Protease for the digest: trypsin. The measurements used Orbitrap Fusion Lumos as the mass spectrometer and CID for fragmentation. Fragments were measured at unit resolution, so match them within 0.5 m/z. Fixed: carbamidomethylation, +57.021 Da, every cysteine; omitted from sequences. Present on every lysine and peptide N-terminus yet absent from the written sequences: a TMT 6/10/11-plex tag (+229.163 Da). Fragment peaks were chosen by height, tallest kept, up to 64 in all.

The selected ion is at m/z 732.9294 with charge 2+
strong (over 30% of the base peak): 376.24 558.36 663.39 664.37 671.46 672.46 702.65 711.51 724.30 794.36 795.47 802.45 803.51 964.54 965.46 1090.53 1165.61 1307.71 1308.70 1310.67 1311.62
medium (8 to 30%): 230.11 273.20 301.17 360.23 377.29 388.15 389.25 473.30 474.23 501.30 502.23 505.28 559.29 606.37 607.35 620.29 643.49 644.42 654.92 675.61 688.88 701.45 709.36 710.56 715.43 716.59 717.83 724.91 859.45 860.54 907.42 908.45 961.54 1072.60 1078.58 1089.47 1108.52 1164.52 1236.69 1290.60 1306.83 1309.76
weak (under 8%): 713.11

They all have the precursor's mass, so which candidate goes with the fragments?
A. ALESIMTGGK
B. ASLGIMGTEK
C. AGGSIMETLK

B, namely ASLGIMGTEK.

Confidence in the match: 99%
Peaks accounted for: y1 376.24, y2 505.28, y3 606.37, y4 663.39, y5 794.36, y6 907.42, y7 964.54, y9 1164.52, b1 301.17, b2 388.15, b3 501.30, b4 558.36, b5 671.46, b6 802.45, b7 859.45, b9 1089.47, a1 273.20, a2 360.23, a3 473.30, precursor-H2O^2 724.30, y1+i 377.29, b2+i 389.25, b5+i 672.46